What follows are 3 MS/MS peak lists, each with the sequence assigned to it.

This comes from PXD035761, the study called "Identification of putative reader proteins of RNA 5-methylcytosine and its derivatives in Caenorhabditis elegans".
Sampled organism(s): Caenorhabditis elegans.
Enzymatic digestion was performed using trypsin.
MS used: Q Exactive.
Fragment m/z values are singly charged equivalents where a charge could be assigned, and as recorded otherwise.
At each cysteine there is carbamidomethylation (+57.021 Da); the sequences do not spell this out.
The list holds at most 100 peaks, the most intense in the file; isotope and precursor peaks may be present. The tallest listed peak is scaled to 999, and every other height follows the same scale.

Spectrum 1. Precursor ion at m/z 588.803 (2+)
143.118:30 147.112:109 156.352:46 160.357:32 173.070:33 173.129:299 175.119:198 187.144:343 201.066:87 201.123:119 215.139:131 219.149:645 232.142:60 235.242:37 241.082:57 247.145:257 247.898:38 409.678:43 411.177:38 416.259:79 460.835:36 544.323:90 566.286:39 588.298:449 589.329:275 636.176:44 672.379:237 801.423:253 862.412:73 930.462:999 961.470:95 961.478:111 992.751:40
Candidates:
#1 FVEEQQAAVR (prob. 99%)
Mods: none
Monoisotopic mass: 1175.5935 Da
Matched intensity: 51%
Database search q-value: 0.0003
Measured neutral mass: 1175.591 Da
Peak identities: 175.119 y1; 219.149 a2; 247.145 b2; 416.259 y4; 544.323 y5; 672.379 y6; 801.423 y7; 930.462 y8

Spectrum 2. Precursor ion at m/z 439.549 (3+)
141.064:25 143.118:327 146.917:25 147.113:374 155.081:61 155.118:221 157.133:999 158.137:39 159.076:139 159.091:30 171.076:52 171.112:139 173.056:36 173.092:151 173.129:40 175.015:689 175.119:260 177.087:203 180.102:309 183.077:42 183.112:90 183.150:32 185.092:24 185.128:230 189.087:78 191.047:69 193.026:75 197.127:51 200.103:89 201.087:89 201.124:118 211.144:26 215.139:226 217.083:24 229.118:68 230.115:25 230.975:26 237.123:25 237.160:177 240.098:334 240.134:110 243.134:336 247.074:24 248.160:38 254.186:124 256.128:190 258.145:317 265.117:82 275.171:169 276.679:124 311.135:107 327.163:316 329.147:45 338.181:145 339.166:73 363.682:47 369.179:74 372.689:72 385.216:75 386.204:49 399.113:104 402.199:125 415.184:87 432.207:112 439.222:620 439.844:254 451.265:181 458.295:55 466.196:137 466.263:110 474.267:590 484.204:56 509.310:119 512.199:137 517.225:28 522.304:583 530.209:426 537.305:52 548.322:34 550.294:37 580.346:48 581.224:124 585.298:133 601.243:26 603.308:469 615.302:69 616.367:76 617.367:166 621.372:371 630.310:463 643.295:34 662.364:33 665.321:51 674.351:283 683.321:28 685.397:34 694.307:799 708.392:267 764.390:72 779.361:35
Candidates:
#1 LEGDDLAEAQQK (prob. 99%)
Mods: none
Monoisotopic mass: 1315.6256 Da
Matched intensity: 25%
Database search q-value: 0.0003
Measured neutral mass: 1315.625 Da
Peak identities: 147.113 y1; 215.139 a2; 243.134 b2; 258.145 y2-NH3; 275.171 y2; 311.135 int. EAQ-H2O; 329.147 int. EAQ; 385.216 y7-H2O^2+; 386.204 y3-NH3; 415.184 b4; 474.267 y4; 512.199 b5-H2O; 530.209 b5; 585.298 y5-H2O; 603.308 y5; 615.302 a6; 643.295 b6; 674.351 y6

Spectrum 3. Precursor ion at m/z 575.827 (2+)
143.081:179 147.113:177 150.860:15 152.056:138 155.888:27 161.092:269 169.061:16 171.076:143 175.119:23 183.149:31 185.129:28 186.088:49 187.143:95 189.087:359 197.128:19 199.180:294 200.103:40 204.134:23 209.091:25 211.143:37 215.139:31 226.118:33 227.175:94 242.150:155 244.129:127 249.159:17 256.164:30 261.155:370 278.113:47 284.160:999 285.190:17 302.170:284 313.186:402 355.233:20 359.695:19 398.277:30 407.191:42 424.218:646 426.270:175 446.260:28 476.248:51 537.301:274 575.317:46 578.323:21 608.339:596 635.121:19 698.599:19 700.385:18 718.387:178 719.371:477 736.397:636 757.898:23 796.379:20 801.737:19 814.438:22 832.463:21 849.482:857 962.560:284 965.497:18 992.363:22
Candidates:
#1 STIIQAIYNK (prob. 99%)
Mods: none
Monoisotopic mass: 1149.6394 Da
Matched intensity: 87%
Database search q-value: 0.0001
Measured neutral mass: 1149.639 Da
Peak identities: 147.113 y1; 161.092 a2; 171.076 b2-H2O; 185.129 int. AI; 187.143 int. TI-CO; 189.087 b2; 197.128 int. TI-H2O; 199.180 int. II-CO; 200.103 int. QA; 215.139 int. TI; 227.175 int. II; 242.150 int. IQ; 244.129 y2-NH3; 261.155 y2; 278.113 int. YN; 284.160 b3-H2O; 302.170 b3; 313.186 int. IQA; 355.233 int. IIQ; 407.191 y3-NH3; 424.218 y3; 426.270 int. IIQA; 476.248 int. QAIY; 537.301 y4; 608.339 y5; 719.371 y6-NH3; 736.397 y6; 849.482 y7; 962.560 y8